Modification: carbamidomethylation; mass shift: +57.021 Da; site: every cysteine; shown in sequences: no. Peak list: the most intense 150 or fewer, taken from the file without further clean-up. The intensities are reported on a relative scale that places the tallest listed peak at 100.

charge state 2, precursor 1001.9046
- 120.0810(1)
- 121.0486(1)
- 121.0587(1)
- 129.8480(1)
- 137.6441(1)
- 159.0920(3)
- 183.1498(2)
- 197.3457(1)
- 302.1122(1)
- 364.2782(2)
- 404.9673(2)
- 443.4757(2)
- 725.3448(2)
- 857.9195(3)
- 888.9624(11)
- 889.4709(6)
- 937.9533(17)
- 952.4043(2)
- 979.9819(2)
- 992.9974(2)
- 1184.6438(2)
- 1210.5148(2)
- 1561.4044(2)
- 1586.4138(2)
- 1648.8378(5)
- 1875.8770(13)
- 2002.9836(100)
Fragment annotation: 952.40 is y8, 1210.51 is y10, 302.11 is b2, 725.34 is y7-CH4SO, 120.08 is imm F, 159.09 is imm W
Potential peptides:
* WDFDTQEEYSAYM[+15.9949]SSK 60%
* other 40%
Precursor neutral mass: 2001.795 Da

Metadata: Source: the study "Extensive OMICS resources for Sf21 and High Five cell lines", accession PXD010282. Species listed for the study: Spodoptera frugiperda and Trichoplusia ni. Experimental condition: strain: High Five; material: cells; extract: tryptic peptides, high pH reversed-phase prefractionated; method: MaxQuant Andromeda peak list, HCD FTMS. Protease used: trypsin. Where isotope peaks gave a fragment's charge, it was converted to its singly charged m/z.